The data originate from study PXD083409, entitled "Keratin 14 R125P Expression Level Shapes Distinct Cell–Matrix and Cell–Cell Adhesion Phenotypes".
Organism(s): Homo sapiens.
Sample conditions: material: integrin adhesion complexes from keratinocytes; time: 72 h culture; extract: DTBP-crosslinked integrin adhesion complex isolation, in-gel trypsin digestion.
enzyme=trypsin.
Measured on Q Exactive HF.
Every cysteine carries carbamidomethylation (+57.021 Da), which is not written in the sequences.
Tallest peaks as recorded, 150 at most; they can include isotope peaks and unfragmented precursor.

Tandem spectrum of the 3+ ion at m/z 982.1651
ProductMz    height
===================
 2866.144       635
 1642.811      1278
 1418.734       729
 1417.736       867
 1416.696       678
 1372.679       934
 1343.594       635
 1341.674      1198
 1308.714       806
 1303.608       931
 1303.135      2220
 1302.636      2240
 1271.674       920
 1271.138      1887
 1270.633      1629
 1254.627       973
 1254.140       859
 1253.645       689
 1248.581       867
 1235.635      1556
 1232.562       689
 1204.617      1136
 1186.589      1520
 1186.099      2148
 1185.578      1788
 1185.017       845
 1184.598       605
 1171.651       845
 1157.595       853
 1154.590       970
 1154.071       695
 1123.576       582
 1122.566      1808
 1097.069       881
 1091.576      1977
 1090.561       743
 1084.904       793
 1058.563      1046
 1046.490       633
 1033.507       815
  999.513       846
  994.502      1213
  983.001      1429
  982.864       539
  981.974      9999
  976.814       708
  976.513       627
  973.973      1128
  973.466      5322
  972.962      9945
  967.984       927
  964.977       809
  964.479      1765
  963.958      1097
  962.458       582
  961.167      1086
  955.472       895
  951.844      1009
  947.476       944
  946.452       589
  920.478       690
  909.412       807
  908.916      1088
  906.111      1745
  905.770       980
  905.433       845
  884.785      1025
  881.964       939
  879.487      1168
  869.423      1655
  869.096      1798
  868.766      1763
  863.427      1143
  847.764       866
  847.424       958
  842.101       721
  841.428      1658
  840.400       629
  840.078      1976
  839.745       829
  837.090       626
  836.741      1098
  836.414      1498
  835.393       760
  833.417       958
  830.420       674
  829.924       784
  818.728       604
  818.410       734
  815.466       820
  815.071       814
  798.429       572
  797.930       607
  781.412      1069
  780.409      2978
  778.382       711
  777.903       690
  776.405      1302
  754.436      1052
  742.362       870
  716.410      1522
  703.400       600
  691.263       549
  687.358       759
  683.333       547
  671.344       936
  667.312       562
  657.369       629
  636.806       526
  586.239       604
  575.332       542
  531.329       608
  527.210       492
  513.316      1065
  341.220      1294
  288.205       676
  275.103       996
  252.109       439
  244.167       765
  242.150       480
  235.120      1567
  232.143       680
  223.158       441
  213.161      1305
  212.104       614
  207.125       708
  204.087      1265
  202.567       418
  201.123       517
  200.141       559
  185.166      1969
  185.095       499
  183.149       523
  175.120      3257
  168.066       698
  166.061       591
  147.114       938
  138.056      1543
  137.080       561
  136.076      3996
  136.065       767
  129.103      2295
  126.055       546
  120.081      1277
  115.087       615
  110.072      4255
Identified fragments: 175.12 = y1+, 780.41 = y6+, 879.49 = y7+, 994.50 = y8+, 1122.57 = y9+, 1235.64 = y10+, 1372.68 = y11+, 829.92 = y14++, 999.51 = y17++, 1185.58 = y22++, 1302.64 = y24++, 868.77 = y24+++, 213.16 = b2+, 341.22 = b3+, 575.33 = b5+, 833.42 = b9+, 947.48 = b10+, 1157.60 = b12+, 1033.51 = b20++, 716.41 = y6-CH4SO+, 976.51 = y8-H2O+, 1058.56 = y9-CH4SO+, 1171.65 = y10-CH4SO+, 1308.71 = y11-CH4SO+, 742.36 = y12-NH3++, 1270.63 = y24-CH4SO++, 777.90 = b16-H2O++, 778.38 = b16-NH3++, 1253.65 = b24-H2O++, 185.17 = a2+, 252.11 = internal-HGG, 110.07 = imm. H, 136.08 = imm. Y, 137.08 = imm. Y isotope, 781.41 = y6+ isotope, 830.42 = y14++ isotope, 869.10 = y24+++ isotope, 869.42 = y24+++ 2nd isotope, 1123.58 = y9+ isotope, 1254.14 = b24-H2O++ isotope, 1271.14 = y24-CH4SO++ isotope, 1303.14 = y24++ isotope
Peptide: VIQPHGGGSNPLEGTQHLQDVPYVM[Oxidation]VR (firm)
PTMs: oxidation on M25
Monoisotopic mass: 2943.4661 Da
Precursor error: +2.5 ppm
Bond coverage: 14 of 26
Source protein: Desmoglein-2 (DSG2, Q14126)
Location: 991-1017
Observed mass: 2943.473 Da
Order taken from the database: V1-I2, P4-H5, G6-S9, P11-L12, G14-Q16, P22-V26